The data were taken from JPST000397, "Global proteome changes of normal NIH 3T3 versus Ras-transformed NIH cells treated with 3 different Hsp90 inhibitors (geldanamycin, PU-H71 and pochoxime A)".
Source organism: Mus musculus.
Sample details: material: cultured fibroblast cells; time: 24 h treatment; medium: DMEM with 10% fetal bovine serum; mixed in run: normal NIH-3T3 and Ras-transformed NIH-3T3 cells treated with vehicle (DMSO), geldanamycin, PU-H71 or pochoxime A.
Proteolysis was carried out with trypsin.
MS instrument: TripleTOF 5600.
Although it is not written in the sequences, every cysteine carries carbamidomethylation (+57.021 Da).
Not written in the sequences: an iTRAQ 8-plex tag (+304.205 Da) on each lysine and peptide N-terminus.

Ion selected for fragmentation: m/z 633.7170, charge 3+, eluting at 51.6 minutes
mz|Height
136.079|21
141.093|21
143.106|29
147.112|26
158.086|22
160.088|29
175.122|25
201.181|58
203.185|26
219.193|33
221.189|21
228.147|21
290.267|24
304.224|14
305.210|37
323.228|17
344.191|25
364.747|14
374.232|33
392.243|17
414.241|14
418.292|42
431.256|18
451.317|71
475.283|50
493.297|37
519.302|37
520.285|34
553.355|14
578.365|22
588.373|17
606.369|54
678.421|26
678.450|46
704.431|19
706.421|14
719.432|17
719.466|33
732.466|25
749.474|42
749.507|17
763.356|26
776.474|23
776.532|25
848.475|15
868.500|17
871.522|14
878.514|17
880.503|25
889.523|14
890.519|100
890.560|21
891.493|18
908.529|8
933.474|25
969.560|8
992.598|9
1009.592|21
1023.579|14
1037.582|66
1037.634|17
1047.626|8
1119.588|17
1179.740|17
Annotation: 305.210 [tag ion]; 392.243 [b1+]; 451.317 [y1+]; 475.283 [b2-H2O+]; 493.297 [b2+]; 588.373 [b3-H2O+]; 606.369 [b3+]; 678.450 [y3+]; 719.466 [b4+]; 732.466 [y4-NH3+]; 749.474 [y4+]; 776.474 [b5+]; 890.519 [b6+]; 992.598 [y6-NH3+]; 1009.592 [a7+]; 1037.582 [b7+]
Match: STIIGNFIANLK (firm, 99%)
Formula: C73[13C]14H147N21[15N]2O23
Calculated monoisotopic mass: 1898.1451 Da
Explained intensity: 39%
Backbone bonds with an ion: 10 of 11
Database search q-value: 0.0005
Protein: Probable arginine--tRNA ligase, mitochondrial (Rars2, Q3U186)
Position in protein: 147-158
Organism: Mus musculus
Neutral mass: 1898.129 Da
Order not shown by the fragments: N10-L11